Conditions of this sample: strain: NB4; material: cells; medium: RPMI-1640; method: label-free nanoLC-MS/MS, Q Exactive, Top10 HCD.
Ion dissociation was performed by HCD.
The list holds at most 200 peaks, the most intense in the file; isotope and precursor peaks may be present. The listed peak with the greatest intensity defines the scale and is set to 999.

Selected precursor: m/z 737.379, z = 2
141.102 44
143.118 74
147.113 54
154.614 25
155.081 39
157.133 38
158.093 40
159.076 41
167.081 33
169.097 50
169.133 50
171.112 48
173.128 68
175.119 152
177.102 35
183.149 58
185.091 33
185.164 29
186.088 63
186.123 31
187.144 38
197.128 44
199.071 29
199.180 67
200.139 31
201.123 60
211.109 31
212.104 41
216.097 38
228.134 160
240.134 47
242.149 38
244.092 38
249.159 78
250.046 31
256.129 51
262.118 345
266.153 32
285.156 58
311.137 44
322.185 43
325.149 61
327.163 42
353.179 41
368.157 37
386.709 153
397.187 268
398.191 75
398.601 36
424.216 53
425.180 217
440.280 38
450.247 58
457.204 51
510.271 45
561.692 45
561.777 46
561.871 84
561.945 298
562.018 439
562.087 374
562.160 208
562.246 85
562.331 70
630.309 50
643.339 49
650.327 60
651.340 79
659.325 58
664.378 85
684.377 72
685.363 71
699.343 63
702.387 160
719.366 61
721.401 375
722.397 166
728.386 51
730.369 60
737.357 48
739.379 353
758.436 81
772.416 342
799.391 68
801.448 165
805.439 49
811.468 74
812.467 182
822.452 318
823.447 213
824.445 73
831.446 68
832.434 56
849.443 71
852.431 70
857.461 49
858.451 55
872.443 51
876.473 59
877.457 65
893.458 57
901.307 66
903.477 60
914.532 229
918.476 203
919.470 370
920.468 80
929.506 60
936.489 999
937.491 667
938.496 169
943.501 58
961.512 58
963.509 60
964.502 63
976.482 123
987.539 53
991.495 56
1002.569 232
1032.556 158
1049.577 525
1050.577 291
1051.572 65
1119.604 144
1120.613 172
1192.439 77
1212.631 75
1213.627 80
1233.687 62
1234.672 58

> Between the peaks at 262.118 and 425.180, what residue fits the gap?
For a gap of 163.062, the match is tyrosine (Y), with residue mass 163.063.

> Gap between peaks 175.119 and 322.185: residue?
The spacing of 147.066 matches phenylalanine (F), whose residue mass is 147.068.

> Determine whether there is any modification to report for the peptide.
Modifications to report: none.

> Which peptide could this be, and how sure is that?
GGFYINTGTLQFR [99%]

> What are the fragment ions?
y1 +R 175.119
y2 +F 322.185
y3 +Q 450.247
y5 +TL 664.378
y6 +G 721.401
y7 +T 822.452
y8 +N 936.489
y9 +I 1049.577
y10 +Y 1212.631
b3 +GGF 262.118
b4 +Y 425.180
y1-NH3 158.093
y8-H2O 918.476
y8-NH3 919.470
y9-NH3 1032.556
a4 397.187
precursor-H2O++ 728.386
int. GFY 368.157
a4 M+1 398.191
y7 M+1 823.447
y7 M+2 824.445
y8-NH3 M+1 920.468
y8 M+1 937.491
y8 M+2 938.496
y9 M+1 1050.577
y9 M+2 1051.572
y10 M+1 1213.627

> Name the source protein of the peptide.
Ubinuclein-2 (UBN2, Q6ZU65), residues 235 to 247.

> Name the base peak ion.
m/z 936.489, ion y8, the last 8 residues (NTGTLQFR), charge 1+.